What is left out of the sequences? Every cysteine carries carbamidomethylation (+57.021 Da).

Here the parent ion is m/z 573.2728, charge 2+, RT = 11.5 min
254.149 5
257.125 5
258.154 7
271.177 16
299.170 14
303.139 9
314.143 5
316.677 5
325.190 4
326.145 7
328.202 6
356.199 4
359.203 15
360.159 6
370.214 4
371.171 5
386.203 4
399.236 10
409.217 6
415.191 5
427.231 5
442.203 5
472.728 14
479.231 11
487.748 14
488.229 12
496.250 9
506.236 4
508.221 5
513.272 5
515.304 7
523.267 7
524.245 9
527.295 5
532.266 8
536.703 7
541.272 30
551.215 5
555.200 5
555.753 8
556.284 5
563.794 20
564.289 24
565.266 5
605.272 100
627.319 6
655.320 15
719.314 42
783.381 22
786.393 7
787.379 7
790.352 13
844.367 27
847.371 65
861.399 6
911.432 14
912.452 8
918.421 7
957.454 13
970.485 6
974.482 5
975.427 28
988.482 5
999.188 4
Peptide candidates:
1. GLGAGANPEM(+15.99)GR: high, 99%
PTMs: oxidation on M10 | Cleavages seen: 7 of 11 | Protein match: Cell division protein FtsZ (ftsZ, Q1D0T7) | Protein's organism: Myxococcus xanthus | Precursor neutral mass: 1144.531 Da
What each peak is: y5 (605.27) | y8 (847.37) | y6 (719.31) | b7 (541.27) | y10 (975.43) | a4 (271.18) | y6-64 (655.32) | y10-64 (911.43) | b4 (299.17) | y7 (790.35) | y10^2 (488.23) | a6 (399.24) | b7-17 (524.25) | y9 (918.42) | b7-18 (523.27) | b6-18 (409.22) | y6^2 (360.16) | internal GAGA (257.13) | y4 (508.22) | b6 (427.23) | y8-18^2 (415.19) | b5 (356.20)

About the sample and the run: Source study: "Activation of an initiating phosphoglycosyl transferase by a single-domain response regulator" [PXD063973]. Source species: Myxococcus xanthus DK 1622. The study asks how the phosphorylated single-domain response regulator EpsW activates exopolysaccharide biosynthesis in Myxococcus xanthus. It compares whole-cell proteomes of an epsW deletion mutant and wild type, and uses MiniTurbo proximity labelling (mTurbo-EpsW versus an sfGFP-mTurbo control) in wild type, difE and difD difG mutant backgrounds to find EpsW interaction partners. The peptides result from digestion with trypsin. Measured on Orbitrap Exploris 480 (HCD).